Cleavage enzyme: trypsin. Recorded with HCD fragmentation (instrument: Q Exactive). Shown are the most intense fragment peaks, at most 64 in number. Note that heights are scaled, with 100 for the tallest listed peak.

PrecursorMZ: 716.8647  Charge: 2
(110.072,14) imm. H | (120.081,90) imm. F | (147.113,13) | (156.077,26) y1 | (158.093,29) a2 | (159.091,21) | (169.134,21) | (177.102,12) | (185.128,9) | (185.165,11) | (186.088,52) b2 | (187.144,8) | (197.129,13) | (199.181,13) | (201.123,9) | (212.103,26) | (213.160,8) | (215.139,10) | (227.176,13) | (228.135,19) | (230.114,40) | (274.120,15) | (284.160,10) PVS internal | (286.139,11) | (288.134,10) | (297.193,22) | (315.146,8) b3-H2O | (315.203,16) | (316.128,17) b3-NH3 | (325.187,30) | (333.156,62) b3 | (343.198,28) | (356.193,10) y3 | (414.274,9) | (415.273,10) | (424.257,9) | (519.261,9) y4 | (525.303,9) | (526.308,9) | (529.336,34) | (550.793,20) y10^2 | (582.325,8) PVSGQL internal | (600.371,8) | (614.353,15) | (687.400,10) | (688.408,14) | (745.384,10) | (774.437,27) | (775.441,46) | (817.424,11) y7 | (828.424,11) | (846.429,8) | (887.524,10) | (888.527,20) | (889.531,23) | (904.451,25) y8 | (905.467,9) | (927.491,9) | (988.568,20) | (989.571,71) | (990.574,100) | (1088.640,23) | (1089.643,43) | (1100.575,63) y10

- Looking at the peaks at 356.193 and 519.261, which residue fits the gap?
  A gap of 163.068 fits tyrosine (Y), residue mass 163.063.

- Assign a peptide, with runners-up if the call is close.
  NAFPVSGQLYTVH, probability 99%

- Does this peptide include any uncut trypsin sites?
  Missed sites: 0.

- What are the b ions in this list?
  b2 and b3.